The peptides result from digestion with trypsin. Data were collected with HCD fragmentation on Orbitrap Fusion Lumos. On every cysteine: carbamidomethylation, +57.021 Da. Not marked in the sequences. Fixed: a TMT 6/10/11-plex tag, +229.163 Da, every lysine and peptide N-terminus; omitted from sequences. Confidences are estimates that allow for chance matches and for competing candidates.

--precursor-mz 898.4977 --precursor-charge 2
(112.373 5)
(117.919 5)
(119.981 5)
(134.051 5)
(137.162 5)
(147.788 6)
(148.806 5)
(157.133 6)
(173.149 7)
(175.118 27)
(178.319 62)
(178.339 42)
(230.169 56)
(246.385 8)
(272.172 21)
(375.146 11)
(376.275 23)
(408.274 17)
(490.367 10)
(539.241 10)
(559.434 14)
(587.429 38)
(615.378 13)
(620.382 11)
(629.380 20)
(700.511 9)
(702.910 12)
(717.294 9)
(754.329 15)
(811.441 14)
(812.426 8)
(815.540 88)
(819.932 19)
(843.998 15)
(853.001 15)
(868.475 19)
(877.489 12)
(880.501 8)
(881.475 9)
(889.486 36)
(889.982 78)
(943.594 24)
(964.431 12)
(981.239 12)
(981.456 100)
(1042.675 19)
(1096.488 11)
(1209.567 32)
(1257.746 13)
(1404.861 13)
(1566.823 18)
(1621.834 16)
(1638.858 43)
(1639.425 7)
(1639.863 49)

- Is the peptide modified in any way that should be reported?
  Nope.

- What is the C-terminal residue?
  Arginine, written R.

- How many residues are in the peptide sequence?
  11 residues long.

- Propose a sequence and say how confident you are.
  KLDQVSQFGCR
Reliability: almost certain, 99%
Alternatives: none in contention

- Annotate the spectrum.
  175.118,y1
230.169,whole tag
375.146,y3-NH3
539.241,y4
559.434,a1
587.429,b1
620.382,b7-H2O++
629.380,b7++
700.511,b2
702.910,b8++
754.329,y6
811.441,b10++
815.540,b3
889.486,p-H2O++
889.982,p-NH3++
943.594,b4
964.431,y8-NH3
981.456,y8
1042.675,b5
1096.488,y9
1209.567,y10
1257.746,b7

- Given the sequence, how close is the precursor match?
  The calculated value is m/z 898.4981, and the resulting error is -0.4 ppm.

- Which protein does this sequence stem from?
  Protein O-GlcNAcase (OGA, O60502), residues 157 to 167.

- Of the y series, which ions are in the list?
  y1, y4, y6, y8, y9 and y10.

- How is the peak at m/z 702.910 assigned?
  The ion at m/z 702.910 is b8++, corresponding to the first 8 residues (KLDQVSQF), charge 2+.